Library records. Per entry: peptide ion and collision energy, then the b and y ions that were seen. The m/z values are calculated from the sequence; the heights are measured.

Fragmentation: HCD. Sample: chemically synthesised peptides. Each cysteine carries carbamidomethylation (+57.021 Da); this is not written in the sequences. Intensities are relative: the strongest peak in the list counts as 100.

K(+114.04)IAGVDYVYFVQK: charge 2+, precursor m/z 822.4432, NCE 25
147.113|5 = y1
275.171|14 = y2
356.229|42 = b2
374.240|10 = y3
427.266|31 = b3
484.288|5 = b4
521.308|14 = y4
562.293|3 = b9(2+)
583.356|18 = b5
635.827|3 = b10(2+)
684.372|20 = y5
685.361|4 = b11(2+)
698.383|6 = b6
783.440|7 = y6
861.446|4 = b7
946.503|10 = y7
960.515|13 = b8
1061.530|29 = y8
1123.578|9 = b9
1160.599|8 = y9
1217.620|47 = y10
1270.647|8 = b10
1288.657|100 = y11
1369.715|10 = b11
1401.741|6 = y12
1497.774|3 = b12

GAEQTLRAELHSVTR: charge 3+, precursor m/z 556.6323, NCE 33
129.066|39 = b2
175.119|21 = y1
258.108|14 = b3
276.167|5 = y2
300.167|46 = y5(2+)
356.709|19 = y6(2+)
375.235|15 = y3
378.704|2 = b7(2+)
386.167|2 = b4
414.222|2 = b8(2+)
456.749|3 = y8(2+)
462.267|93 = y4
478.743|3 = b9(2+)
534.799|14 = y9(2+)
591.341|31 = y10(2+)
599.326|35 = y5
603.815|8 = b11(2+)
641.865|89 = y11(2+)
647.331|5 = b12(2+)
705.894|100 = y12(2+)
712.410|15 = y6
747.389|2 = b14(2+)
756.400|5 = b7
770.416|91 = y13(2+)
805.934|1 = y14(2+)
827.437|5 = b8
841.453|3 = y7
912.490|6 = y8
956.480|33 = b9
1069.564|25 = b10

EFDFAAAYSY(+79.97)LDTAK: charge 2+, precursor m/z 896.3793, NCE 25
392.145|9 = b3
434.225|7 = y4
610.251|10 = b5
681.288|11 = b6
752.325|12 = b7
790.338|8 = y6
877.370|51 = y7
1040.434|89 = y8
1111.471|100 = y9
1182.508|89 = y10
1253.545|45 = y11
1400.613|11 = y12

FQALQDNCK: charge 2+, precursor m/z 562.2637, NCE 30
147.113|6 = y1
276.134|42 = b2
307.143|6 = y2
347.171|20 = b3
421.186|10 = y3
460.255|2 = b4
488.729|2 = y8(2+)
536.213|18 = y4
588.314|1 = b5
664.272|21 = y5
777.356|27 = y6
848.393|100 = y7
976.452|2 = y8

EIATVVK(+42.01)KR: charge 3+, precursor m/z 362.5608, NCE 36
175.119|24 = y1
237.163|3 = y3(2+)
286.698|17 = y4(2+)
303.214|13 = y2
336.232|12 = y5(2+)
386.756|6 = y6(2+)
422.274|3 = y7(2+)
473.319|55 = y3
572.388|100 = y4
671.456|39 = y5
772.504|6 = y6

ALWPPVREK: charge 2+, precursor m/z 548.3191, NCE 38
147.113|7 = y1
185.128|7 = b2
276.155|2 = y2
314.692|6 = y5(2+)
363.219|23 = y6(2+)
371.208|2 = b3
432.257|2 = y3
531.325|2 = y4
628.378|49 = y5
725.430|100 = y6
911.510|10 = y7

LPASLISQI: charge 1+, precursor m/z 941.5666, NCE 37
211.144|22 = b2
260.160|2 = y2
282.181|16 = b3
347.193|3 = y3
369.213|100 = b4
482.297|31 = b5
595.381|3 = b6
682.413|1 = b7

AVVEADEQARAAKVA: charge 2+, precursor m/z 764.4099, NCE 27
171.113|23 = b2
189.123|5 = y2
270.181|19 = b3
317.218|12 = y3
388.255|3 = y4
399.224|12 = b4
459.293|2 = y5
470.261|6 = b5
529.783|1 = y10(2+)
535.267|3 = b10(2+)
565.302|5 = y11(2+)
570.786|9 = b11(2+)
585.288|15 = b6
606.304|3 = b12(2+)
615.394|6 = y6
629.823|12 = y12(2+)
670.352|12 = b13(2+)
679.357|42 = y13(2+)
686.431|6 = y7
714.330|4 = b7
719.886|100 = b14(2+)
728.891|7 = y14(2+)
814.489|6 = y8
842.389|2 = b8
913.426|3 = b9
943.532|10 = y9
1058.559|14 = y10
1069.527|6 = b10
1129.596|16 = y11
1140.564|6 = b11
1211.601|28 = b12
1258.639|15 = y12
1339.696|4 = b13
1357.707|6 = y13

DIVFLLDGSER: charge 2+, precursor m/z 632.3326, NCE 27
175.119|4 = y1
229.118|100 = b2
304.162|2 = y2
328.187|76 = b3
391.194|4 = y3
395.209|2 = y7(2+)
448.215|37 = y4
468.743|6 = y8(2+)
475.255|34 = b4
518.277|7 = y9(2+)
563.242|55 = y5
588.339|16 = b5
676.326|81 = y6
701.423|2 = b6
789.410|60 = y7
936.479|78 = y8
1035.547|26 = y9

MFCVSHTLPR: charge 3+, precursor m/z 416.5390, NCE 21
272.172|4 = y2
279.116|8 = b2
312.185|2 = y5(2+)
355.701|4 = y6(2+)
381.657|1 = b6(2+)
385.256|3 = y3
405.235|6 = y7(2+)
439.147|2 = b3
485.250|82 = y8(2+)
558.785|100 = y9(2+)
623.362|3 = y5
710.394|8 = y6
809.463|4 = y7

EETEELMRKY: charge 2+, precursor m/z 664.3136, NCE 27
182.081|8 = y1
259.092|46 = b2
310.176|16 = y2
360.140|25 = b3
420.226|9 = y6(2+)
466.277|32 = y3
484.747|10 = y7(2+)
489.183|8 = b4
535.271|100 = y8(2+)
573.777|23 = b9(2+)
597.318|59 = y4
599.792|26 = y9(2+)
618.225|9 = b5
710.402|69 = y5
731.309|4 = b6
839.444|80 = y6
862.350|1 = b7
968.487|55 = y7
1018.451|13 = b8
1069.535|74 = y8
1146.546|6 = b9
1198.577|3 = y9